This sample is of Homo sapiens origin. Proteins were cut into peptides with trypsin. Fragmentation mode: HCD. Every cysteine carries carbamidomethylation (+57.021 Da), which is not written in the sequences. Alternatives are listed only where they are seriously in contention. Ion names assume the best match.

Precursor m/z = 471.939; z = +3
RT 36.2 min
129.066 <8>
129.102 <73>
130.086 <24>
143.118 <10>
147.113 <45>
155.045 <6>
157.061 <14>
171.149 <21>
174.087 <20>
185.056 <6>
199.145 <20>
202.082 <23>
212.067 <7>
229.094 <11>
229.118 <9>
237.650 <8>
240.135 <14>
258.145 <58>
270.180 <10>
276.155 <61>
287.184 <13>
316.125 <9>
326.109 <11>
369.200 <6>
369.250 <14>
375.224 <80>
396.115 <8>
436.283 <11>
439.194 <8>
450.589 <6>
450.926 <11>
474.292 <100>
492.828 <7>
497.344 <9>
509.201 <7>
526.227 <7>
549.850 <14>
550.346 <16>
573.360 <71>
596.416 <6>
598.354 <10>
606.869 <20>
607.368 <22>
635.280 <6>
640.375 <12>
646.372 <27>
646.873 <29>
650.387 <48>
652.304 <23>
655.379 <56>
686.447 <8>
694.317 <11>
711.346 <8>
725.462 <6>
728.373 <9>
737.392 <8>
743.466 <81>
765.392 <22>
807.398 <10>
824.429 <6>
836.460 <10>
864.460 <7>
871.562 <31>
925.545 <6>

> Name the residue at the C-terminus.
Lysine (K).

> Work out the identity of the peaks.
147.113,y1 +K
276.155,y2 +E
375.224,y3 +V
474.292,y4 +V
237.650,y4++
573.360,y5 +V
287.184,y5++
686.447,y6 +I
743.466,y7 +G
871.562,y8 +K
436.283,y8++
492.828,y9++ +L
549.850,y10++ +N
606.869,y11++ +N
650.387,y12++ +S
202.082,b2 +NS
316.125,b3 +N
728.373,b7
129.102,y1-H2O
130.086,y1-NH3
258.145,y2-H2O
725.462,y7-H2O
598.354,y11-NH3++
185.056,b2-NH3
526.227,b5-NH3
711.346,b7-NH3
824.429,b8-NH3
174.087,a2
171.149,VV-CO internal
199.145,VV internal
229.094,NN internal
229.118,VE internal
270.180,GIV internal
369.250,GIVV internal
550.346,y10++ isotope
607.368,y11++ isotope

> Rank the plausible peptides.
NSNNLKGIVVVEK
Certainty: 0.99